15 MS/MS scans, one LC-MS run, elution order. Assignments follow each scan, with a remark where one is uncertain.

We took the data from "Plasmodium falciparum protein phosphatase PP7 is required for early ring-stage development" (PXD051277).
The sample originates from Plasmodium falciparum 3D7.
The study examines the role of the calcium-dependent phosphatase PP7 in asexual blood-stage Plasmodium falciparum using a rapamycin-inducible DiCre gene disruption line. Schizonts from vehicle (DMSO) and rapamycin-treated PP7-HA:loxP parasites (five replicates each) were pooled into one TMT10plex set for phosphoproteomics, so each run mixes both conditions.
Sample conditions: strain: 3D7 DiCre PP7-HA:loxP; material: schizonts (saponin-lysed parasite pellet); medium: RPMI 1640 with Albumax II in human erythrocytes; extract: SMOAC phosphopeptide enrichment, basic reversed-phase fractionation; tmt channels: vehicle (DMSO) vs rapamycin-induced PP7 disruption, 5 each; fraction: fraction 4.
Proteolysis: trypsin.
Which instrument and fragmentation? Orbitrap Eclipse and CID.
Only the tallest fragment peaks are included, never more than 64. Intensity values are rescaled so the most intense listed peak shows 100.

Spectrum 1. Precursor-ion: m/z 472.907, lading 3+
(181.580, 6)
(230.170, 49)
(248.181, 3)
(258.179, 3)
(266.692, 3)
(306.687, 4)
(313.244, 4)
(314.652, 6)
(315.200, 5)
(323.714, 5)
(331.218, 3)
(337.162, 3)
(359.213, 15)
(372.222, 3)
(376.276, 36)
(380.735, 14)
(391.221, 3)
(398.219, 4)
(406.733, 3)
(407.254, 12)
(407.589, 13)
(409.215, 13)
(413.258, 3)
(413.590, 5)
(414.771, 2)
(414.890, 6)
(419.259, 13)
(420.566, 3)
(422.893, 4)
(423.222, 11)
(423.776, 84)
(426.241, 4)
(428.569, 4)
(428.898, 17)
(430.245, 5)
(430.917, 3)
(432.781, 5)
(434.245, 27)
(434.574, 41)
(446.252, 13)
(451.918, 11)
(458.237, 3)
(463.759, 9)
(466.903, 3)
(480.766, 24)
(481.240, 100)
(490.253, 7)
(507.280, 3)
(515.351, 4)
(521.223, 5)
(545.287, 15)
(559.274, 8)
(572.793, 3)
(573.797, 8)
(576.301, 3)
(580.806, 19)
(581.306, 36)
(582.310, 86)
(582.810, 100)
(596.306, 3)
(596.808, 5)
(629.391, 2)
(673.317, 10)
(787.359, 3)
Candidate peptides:
#1 (tmt)-EMS(ph)NNRK(tmt) 98%
Formula: C49[13C]8H100N15[15N]2O20PS
Calculated mass: 1415.6998 Da
Matched intensity: 22%
Observed mass: 1415.699 Da
Residues whose order the peaks leave open: none
Identified fragments:
(181.580, 6) ?
(230.170, 49) cleaved tag
(248.181, 3) ?
(258.179, 3) y2-17^2
(266.692, 3) y2^2
(306.687, 4) ?
(313.244, 4) ?
(314.652, 6) ?
(315.200, 5) y3-17^2
(323.714, 5) y3^2
(331.218, 3) a1
(337.162, 3) ?
(359.213, 15) b1
(372.222, 3) y4-17^2
(376.276, 36) y1
(380.735, 14) y4^2
(391.221, 3) ?
(398.219, 4) ?
(406.733, 3) ?
(407.254, 12) ?
(407.589, 13) ?
(409.215, 13) ?
(413.258, 3) ?
(413.590, 5) ?
(414.771, 2) ?
(414.890, 6) ?
(419.259, 13) ?
(420.566, 3) ?
(422.893, 4) ?
(423.222, 11) ?
(423.776, 84) ?
(426.241, 4) ?
(428.569, 4) ?
(428.898, 17) ?
(430.245, 5) ?
(430.917, 3) ?
(432.781, 5) ?
(434.245, 27) ?
(434.574, 41) ?
(446.252, 13) ?
(451.918, 11) ?
(458.237, 3) ?
(463.759, 9) ?
(466.903, 3) parent-18^3
(480.766, 24) y6-98^2
(481.240, 100) ?
(490.253, 7) b2
(507.280, 3) ?
(515.351, 4) y2-17
(521.223, 5) b6^2
(545.287, 15) ?
(559.274, 8) b3-98
(572.793, 3) ?
(573.797, 8) ?
(576.301, 3) ?
(580.806, 19) ?
(581.306, 36) ?
(582.310, 86) ?
(582.810, 100) ?
(596.306, 3) ?
(596.808, 5) ?
(629.391, 2) y3-17
(673.317, 10) b4-98
(787.359, 3) b5-98

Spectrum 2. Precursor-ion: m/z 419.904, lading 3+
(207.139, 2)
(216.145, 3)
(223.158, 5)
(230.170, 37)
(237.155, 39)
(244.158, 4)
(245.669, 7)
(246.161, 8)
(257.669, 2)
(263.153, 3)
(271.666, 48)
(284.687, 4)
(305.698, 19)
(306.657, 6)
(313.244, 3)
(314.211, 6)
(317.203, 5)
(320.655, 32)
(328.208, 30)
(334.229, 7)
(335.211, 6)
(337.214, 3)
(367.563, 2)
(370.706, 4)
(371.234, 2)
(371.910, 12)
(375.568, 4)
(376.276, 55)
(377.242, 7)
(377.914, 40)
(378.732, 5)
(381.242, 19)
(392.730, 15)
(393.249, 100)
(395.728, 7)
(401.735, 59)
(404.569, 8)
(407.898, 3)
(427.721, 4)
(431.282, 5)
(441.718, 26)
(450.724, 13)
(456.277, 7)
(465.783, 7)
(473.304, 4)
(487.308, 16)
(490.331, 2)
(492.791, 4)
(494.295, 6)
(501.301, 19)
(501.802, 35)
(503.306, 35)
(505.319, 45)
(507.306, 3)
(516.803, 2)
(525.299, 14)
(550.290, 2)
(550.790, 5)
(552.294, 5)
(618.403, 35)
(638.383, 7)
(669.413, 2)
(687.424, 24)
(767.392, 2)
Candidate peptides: no confident match
Observed mass: 1256.690 Da

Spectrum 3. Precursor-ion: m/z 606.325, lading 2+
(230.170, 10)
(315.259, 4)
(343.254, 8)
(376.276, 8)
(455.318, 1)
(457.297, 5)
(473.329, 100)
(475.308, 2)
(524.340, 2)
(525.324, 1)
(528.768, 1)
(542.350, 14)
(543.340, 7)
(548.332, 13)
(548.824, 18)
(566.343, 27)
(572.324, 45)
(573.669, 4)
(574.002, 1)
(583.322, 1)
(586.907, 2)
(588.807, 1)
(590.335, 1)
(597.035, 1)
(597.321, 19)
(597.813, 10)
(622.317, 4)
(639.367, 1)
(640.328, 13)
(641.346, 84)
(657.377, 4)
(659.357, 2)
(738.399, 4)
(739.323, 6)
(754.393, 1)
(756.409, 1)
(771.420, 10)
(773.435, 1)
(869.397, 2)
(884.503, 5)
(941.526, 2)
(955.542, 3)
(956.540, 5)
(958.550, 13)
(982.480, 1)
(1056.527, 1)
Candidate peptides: unidentified
Observed mass: 1210.635 Da

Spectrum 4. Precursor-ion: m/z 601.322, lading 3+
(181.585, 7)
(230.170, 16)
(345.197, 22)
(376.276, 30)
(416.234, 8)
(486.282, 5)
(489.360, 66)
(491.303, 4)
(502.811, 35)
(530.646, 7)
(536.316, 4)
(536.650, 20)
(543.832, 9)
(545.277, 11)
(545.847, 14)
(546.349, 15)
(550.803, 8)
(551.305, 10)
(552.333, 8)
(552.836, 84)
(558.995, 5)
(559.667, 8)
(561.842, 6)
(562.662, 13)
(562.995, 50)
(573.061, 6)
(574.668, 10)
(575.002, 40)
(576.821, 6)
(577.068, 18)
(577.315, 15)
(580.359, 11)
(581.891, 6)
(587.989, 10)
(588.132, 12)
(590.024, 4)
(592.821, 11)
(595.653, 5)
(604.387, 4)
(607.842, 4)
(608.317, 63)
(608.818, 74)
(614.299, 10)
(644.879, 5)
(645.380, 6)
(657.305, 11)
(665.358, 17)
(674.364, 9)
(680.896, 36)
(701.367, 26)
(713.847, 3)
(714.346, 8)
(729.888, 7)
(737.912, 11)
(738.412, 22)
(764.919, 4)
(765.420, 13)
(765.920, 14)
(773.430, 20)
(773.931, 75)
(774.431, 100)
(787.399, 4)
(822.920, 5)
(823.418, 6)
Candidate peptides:
#1 (tmt)-GEES(ph)K(tmt)EDIK(tmt) 95%
Formula: C66[13C]12H132N14[15N]3O28P
Calculated mass: 1800.9479 Da
Matched intensity: 32%
Observed mass: 1800.944 Da
Residues whose order the peaks leave open: G1-E2, K5-E6
Identified fragments:
(181.585, 7) ?
(230.170, 16) cleaved tag
(345.197, 22) ?
(376.276, 30) y1
(416.234, 8) b2
(486.282, 5) b5-98^2
(489.360, 66) y2
(491.303, 4) ?
(502.811, 35) ?
(530.646, 7) ?
(536.316, 4) ?
(536.650, 20) ?
(543.832, 9) ?
(545.277, 11) b3
(545.847, 14) y5^2
(546.349, 15) y5^2 iso1
(550.803, 8) b6-98^2
(551.305, 10) b6-98^2 iso1
(552.333, 8) ?
(552.836, 84) ?
(558.995, 5) ?
(559.667, 8) ?
(561.842, 6) ?
(562.662, 13) ?
(562.995, 50) ?
(573.061, 6) ?
(574.668, 10) ?
(575.002, 40) ?
(576.821, 6) ?
(577.068, 18) ?
(577.315, 15) ?
(580.359, 11) y6-98^2
(581.891, 6) ?
(587.989, 10) ?
(588.132, 12) ?
(590.024, 4) ?
(592.821, 11) ?
(595.653, 5) parent-17^3
(604.387, 4) y3
(607.842, 4) ?
(608.317, 63) b7-98^2
(608.818, 74) b7-98^2 iso1
(614.299, 10) b4-98
(644.879, 5) y7-98^2
(645.380, 6) y7-98^2 iso1
(657.305, 11) b7^2
(665.358, 17) ?
(674.364, 9) ?
(680.896, 36) ?
(701.367, 26) ?
(713.847, 3) b8^2
(714.346, 8) ?
(729.888, 7) ?
(737.912, 11) ?
(738.412, 22) ?
(764.919, 4) ?
(765.420, 13) ?
(765.920, 14) ?
(773.430, 20) ?
(773.931, 75) ?
(774.431, 100) ?
(787.399, 4) ?
(822.920, 5) ?
(823.418, 6) ?

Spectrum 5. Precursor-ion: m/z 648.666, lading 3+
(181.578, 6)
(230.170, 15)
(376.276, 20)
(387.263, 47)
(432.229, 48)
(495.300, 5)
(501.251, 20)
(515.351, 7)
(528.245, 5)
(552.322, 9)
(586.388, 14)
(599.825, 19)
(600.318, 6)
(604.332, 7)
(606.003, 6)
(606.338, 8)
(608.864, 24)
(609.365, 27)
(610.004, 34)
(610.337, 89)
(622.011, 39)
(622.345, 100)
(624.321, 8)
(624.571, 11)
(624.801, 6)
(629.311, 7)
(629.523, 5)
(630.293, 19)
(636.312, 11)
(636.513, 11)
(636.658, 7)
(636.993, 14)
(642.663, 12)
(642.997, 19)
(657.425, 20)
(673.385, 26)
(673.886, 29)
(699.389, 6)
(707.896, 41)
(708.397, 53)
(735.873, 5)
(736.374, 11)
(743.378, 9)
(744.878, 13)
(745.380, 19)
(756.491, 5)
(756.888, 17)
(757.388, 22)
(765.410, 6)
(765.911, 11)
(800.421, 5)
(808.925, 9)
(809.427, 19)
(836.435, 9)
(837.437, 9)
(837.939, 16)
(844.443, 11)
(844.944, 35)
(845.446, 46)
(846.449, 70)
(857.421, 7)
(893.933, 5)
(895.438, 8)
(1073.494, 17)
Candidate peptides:
#1 (tmt)-SDS(ph)QK(tmt)LY(ph)QK(tmt) 80%
Observed mass: 1942.976 Da
Identified fragments:
(181.578, 6) ?
(230.170, 15) cleaved tag
(376.276, 20) y1
(387.263, 47) ?
(432.229, 48) b2
(495.300, 5) ?
(501.251, 20) b3-98
(515.351, 7) ?
(528.245, 5) ?
(552.322, 9) ?
(586.388, 14) ?
(599.825, 19) ?
(600.318, 6) ?
(604.332, 7) ?
(606.003, 6) ?
(606.338, 8) ?
(608.864, 24) ?
(609.365, 27) ?
(610.004, 34) ?
(610.337, 89) ?
(622.011, 39) ?
(622.345, 100) ?
(624.321, 8) ?
(624.571, 11) ?
(624.801, 6) ?
(629.311, 7) b4-98
(629.523, 5) ?
(630.293, 19) ?
(636.312, 11) ?
(636.513, 11) ?
(636.658, 7) ?
(636.993, 14) ?
(642.663, 12) parent-18^3
(642.997, 19) parent-17^3
(657.425, 20) ?
(673.385, 26) y6^2
(673.886, 29) y6^2 iso1
(699.389, 6) ?
(707.896, 41) y7-98^2
(708.397, 53) y7-98^2 iso1
(735.873, 5) b8-98^2
(736.374, 11) ?
(743.378, 9) ?
(744.878, 13) ?
(745.380, 19) ?
(756.491, 5) ?
(756.888, 17) y7^2
(757.388, 22) y7^2 iso1
(765.410, 6) y8-98^2
(765.911, 11) ?
(800.421, 5) ?
(808.925, 9) ?
(809.427, 19) ?
(836.435, 9) ?
(837.437, 9) ?
(837.939, 16) ?
(844.443, 11) ?
(844.944, 35) ?
(845.446, 46) ?
(846.449, 70) ?
(857.421, 7) ?
(893.933, 5) ?
(895.438, 8) ?
(1073.494, 17) ?

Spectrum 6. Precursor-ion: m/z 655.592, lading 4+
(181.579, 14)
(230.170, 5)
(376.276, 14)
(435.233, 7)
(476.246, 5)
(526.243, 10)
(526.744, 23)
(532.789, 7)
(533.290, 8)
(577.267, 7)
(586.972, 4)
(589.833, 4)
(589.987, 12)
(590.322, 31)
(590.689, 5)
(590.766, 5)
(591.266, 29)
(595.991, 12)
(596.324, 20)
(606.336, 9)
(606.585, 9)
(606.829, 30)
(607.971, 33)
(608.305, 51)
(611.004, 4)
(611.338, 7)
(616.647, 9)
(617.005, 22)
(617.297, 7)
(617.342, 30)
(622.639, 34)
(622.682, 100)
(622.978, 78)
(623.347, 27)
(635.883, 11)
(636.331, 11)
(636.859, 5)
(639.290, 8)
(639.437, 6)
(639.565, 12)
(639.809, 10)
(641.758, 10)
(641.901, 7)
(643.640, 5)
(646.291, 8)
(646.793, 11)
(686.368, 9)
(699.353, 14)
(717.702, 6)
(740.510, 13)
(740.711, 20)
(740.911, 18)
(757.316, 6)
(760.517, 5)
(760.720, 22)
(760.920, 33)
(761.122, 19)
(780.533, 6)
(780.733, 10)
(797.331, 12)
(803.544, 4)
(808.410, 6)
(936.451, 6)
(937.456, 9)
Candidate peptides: unknown
Observed mass: 2618.339 Da

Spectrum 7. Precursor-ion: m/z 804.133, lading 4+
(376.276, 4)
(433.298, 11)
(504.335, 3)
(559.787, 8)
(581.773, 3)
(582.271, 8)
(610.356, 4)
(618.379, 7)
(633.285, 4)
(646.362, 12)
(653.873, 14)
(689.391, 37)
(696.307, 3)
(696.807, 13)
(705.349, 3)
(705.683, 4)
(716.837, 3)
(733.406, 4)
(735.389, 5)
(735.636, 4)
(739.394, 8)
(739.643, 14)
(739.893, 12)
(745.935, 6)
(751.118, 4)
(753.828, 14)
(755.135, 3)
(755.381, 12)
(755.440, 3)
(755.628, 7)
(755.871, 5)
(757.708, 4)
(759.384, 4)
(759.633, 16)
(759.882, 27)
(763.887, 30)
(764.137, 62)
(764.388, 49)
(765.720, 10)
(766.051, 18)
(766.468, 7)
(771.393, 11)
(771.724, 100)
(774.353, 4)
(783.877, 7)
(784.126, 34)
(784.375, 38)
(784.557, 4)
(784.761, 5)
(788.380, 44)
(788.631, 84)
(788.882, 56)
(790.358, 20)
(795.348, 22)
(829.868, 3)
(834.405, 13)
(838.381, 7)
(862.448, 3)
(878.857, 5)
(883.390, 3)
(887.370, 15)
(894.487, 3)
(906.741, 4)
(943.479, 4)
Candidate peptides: no peptide assigned
Observed mass: 3212.503 Da

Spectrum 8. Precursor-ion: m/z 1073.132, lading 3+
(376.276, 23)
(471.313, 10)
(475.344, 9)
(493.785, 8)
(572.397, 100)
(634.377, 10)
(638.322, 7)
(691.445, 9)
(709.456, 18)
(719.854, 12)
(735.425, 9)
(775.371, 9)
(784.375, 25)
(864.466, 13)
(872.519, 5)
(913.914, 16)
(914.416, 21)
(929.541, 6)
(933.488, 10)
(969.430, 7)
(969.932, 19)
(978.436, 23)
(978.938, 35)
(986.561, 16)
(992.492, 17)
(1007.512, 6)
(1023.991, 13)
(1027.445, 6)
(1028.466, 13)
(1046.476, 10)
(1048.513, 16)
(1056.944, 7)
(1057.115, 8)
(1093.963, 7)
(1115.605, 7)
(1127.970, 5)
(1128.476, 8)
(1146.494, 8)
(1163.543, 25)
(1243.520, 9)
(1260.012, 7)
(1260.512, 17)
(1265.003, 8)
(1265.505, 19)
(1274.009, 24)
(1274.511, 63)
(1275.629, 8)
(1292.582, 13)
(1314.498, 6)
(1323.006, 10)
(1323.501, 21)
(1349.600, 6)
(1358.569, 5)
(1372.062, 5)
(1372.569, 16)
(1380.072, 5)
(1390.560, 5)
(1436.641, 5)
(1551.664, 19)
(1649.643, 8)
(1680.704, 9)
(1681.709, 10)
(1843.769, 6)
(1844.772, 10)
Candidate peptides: unknown
Observed mass: 3216.374 Da

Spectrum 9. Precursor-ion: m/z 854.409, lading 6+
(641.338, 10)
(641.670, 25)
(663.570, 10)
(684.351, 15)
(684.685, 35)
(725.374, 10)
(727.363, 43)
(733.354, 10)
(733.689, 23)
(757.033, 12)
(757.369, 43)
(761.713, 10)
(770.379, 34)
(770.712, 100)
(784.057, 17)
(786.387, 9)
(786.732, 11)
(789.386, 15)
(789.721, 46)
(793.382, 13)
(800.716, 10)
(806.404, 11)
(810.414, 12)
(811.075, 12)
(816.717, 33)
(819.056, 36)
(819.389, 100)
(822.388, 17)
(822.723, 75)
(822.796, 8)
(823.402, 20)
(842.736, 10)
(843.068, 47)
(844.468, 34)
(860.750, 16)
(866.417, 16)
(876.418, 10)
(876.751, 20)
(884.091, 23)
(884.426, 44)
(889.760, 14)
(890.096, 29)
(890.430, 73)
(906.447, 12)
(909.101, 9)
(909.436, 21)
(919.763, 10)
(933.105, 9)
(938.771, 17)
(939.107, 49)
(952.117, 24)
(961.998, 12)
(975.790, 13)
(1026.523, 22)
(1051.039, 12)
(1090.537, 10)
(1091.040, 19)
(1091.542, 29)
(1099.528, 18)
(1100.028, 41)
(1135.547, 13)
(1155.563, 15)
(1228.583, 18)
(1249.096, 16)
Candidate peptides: no confident match
Observed mass: 5120.410 Da

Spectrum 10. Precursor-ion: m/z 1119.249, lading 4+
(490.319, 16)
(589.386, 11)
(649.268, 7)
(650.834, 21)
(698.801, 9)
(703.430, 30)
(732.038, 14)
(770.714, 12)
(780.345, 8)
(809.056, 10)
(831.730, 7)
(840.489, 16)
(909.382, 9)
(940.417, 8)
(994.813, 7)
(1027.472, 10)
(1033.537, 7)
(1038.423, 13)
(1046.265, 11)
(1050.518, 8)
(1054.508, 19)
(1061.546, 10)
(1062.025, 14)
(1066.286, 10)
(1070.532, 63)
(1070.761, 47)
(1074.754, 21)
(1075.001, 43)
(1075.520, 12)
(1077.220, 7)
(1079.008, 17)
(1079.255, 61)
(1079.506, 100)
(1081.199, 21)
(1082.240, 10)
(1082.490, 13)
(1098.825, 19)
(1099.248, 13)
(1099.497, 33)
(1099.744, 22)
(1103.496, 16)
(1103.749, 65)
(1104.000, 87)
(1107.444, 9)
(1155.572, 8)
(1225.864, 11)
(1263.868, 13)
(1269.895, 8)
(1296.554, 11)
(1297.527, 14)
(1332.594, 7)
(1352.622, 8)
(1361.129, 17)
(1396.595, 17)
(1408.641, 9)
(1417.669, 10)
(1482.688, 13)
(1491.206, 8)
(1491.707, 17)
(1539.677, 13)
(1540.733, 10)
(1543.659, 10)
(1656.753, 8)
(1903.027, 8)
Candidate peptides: unknown
Observed mass: 4472.967 Da

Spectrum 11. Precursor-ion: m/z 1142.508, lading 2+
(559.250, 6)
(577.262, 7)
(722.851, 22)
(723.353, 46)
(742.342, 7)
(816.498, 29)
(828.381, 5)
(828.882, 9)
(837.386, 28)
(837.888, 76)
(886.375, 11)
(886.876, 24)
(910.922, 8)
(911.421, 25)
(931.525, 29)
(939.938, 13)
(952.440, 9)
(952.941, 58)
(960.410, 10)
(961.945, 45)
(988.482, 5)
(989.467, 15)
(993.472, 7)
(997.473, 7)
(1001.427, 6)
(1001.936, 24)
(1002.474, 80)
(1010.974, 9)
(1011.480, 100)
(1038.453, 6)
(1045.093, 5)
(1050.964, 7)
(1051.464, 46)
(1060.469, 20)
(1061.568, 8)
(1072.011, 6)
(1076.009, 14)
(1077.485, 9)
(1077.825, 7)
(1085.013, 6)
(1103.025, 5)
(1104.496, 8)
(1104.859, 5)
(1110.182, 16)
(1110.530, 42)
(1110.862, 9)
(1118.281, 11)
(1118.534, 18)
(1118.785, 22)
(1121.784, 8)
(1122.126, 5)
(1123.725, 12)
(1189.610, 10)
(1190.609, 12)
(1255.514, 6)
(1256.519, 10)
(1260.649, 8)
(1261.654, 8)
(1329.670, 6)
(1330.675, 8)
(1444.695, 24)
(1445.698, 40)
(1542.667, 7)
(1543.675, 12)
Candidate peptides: no confident match
Observed mass: 2283.001 Da

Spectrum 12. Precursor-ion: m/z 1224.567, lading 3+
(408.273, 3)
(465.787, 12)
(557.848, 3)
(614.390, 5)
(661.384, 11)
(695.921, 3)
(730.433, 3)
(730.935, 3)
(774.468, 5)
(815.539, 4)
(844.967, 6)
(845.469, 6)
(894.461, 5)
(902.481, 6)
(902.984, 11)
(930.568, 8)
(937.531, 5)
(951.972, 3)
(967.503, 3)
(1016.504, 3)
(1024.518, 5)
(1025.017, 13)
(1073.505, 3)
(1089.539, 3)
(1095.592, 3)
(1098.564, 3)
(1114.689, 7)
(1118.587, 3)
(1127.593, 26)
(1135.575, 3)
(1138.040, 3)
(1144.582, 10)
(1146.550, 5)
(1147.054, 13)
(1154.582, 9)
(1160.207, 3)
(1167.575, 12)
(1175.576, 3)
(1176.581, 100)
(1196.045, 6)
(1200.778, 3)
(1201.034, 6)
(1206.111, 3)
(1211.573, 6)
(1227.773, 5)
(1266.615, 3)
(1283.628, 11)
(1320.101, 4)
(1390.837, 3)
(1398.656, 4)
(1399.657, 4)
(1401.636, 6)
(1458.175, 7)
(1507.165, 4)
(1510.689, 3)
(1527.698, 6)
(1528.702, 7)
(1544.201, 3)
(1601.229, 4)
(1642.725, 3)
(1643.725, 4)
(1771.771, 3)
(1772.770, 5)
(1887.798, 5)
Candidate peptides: not identified
Observed mass: 3670.679 Da

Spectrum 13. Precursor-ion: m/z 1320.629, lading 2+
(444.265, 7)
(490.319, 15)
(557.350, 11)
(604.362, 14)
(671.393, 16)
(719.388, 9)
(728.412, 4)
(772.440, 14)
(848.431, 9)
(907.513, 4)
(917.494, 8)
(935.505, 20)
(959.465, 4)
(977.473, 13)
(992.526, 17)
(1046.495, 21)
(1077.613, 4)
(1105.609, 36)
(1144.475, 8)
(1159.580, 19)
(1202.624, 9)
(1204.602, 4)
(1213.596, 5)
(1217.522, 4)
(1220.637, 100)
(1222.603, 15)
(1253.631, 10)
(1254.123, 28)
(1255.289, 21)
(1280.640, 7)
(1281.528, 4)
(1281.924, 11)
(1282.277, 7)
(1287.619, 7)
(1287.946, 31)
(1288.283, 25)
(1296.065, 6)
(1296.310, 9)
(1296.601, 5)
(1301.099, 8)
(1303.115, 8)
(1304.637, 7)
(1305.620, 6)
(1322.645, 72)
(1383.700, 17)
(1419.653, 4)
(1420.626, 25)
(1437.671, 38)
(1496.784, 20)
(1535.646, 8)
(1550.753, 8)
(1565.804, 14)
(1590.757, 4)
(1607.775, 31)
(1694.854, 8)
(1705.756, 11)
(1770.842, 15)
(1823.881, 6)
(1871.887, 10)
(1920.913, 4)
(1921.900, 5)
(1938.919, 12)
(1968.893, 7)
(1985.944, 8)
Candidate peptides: no peptide assigned
Observed mass: 2639.243 Da

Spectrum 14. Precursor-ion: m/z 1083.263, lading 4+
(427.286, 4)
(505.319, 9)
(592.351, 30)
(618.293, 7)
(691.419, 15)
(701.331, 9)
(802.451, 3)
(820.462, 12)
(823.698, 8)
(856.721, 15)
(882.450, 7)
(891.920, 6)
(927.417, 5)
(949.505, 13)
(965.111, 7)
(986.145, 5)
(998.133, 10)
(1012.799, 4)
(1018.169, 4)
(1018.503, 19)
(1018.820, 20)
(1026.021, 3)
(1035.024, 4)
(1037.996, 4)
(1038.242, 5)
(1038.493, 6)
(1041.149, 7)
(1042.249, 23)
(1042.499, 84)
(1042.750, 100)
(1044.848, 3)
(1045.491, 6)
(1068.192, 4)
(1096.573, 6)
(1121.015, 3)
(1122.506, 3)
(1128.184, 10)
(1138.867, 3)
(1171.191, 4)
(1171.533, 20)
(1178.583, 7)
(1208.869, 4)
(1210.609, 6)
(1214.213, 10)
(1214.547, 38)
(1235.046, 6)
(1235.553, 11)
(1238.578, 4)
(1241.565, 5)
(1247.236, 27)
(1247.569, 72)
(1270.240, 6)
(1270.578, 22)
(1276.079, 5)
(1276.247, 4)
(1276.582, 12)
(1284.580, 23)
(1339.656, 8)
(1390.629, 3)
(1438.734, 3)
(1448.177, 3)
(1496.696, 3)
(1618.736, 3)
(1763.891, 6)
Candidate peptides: not identified
Observed mass: 4329.023 Da

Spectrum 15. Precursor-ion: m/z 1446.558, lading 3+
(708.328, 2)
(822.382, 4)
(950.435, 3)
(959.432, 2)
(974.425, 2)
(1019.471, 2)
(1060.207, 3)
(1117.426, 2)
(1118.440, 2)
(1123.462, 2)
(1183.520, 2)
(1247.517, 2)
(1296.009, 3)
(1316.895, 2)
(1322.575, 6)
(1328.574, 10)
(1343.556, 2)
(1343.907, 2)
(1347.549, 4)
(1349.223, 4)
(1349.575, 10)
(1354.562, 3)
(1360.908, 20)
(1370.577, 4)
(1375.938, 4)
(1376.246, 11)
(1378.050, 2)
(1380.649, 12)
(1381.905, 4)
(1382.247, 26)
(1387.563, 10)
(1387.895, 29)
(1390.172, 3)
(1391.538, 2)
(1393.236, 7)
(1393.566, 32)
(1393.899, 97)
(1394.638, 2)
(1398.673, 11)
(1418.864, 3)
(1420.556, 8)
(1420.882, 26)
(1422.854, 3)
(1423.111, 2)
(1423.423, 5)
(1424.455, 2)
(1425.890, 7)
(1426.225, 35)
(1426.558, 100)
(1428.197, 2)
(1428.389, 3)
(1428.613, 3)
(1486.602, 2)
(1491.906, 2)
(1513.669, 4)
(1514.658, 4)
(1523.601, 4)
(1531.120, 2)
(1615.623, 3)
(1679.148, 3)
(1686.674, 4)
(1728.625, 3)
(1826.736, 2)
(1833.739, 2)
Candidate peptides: unknown
Observed mass: 4336.652 Da